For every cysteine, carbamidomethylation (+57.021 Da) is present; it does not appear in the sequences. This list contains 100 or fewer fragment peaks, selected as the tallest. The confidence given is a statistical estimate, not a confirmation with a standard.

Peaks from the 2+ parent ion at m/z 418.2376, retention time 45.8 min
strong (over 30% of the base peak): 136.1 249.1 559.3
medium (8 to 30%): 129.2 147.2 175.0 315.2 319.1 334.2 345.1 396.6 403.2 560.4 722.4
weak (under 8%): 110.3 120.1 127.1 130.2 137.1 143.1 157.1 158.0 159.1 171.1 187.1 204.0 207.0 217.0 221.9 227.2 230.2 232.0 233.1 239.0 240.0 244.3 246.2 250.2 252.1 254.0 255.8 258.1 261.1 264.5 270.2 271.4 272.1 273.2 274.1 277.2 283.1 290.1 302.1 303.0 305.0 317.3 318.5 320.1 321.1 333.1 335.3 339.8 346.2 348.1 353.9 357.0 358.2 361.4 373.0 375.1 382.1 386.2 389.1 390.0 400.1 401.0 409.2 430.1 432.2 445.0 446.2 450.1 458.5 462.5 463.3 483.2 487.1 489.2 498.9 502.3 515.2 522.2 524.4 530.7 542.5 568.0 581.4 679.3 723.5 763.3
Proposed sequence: LYGVLDR [99%]
Elemental formula: C38H62N10O11; Calculated monoisotopic mass: 834.4600 Da; Error: +0.8 ppm; Matched intensity: 48%; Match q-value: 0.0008; Order taken from the database: none
Identified fragments: [(175.0, "y1+"), (290.1, "y2+"), (403.2, "y3+"), (502.3, "y4+"), (559.3, "y5+"), (722.4, "y6+"), (277.2, "b2+"), (334.2, "b3+"), (249.1, "a2+"), (136.1, "Y immonium"), (560.4, "y5+ 13C"), (723.5, "y6+ 13C")]

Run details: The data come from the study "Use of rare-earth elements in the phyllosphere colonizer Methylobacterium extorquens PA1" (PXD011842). Species: Methylorubrum extorquens PA1. Conditions of this sample: strain: PA1; material: bacterial cells. The peptides come from proteins digested with trypsin. Fragmentation was carried out by HCD, with Orbitrap Fusion as the instrument. Fragment masses are of low resolution, good to about 0.5 m/z.